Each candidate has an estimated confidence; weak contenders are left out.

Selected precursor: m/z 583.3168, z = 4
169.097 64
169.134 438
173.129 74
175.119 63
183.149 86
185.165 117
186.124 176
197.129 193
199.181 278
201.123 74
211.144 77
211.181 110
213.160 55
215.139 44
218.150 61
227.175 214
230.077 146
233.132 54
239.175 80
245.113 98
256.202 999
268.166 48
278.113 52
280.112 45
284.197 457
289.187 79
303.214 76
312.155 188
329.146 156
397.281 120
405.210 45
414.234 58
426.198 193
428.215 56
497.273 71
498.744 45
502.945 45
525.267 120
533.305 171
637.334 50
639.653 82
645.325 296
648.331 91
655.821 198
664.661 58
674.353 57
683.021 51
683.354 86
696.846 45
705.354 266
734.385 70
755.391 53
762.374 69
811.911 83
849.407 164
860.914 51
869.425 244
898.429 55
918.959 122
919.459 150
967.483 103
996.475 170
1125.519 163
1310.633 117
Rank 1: (cam)-LLLPVDNVVGKEFSNDTERK
P(correct): 0.65
Also possible: something else (0.35)
Neutral mass: 2329.238 Da
Fragment ions: 303.214 [y2] | 533.305 [y4] | 648.331 [y5] | 762.374 [y6] | 849.407 [y7] | 996.475 [y8] | 498.744 [y8²⁺] | 1125.519 [y9] | 1310.633 [y11] | 655.821 [y11²⁺] | 705.354 [y12²⁺] | 811.911 [y14²⁺] | 869.425 [y15²⁺] | 918.959 [y16²⁺] | 967.483 [y17²⁺] | 645.325 [y17³⁺] | 683.021 [y18³⁺] | 284.197 [b2] | 397.281 [b3] | 696.846 [y12-NH3²⁺] | 860.914 [y15-NH3²⁺] | 256.202 [a2] | 169.134 [int PV-CO] | 183.149 [int LP-CO] | 186.124 [int GK] | 197.129 [int PV] | 199.181 [int LL-CO] | 211.144 [int LP] | 227.175 [int LL] | 230.077 [int DN] | 312.155 [int PVD] | 329.146 [int VDN] | 414.234 [int VGKE] | 426.198 [int PVDN] | 428.215 [int VDNV] | 525.267 [int PVDNV] | 683.354 [y18³⁺ M+1] | 919.459 [y16²⁺ M+1]

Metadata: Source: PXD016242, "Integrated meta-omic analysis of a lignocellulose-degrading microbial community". Experimental condition: organism: SEM1b microbial consortium (Ruminiclostridium thermocellum, Coprothermobacter proteolyticus, Methanothermobacter thermautotrophicus and others); material: cells from culture; medium: spruce cellulose medium; time: 23 h. Proteolysis was carried out with trypsin. Spectra from Q Exactive, fragmentation method HCD.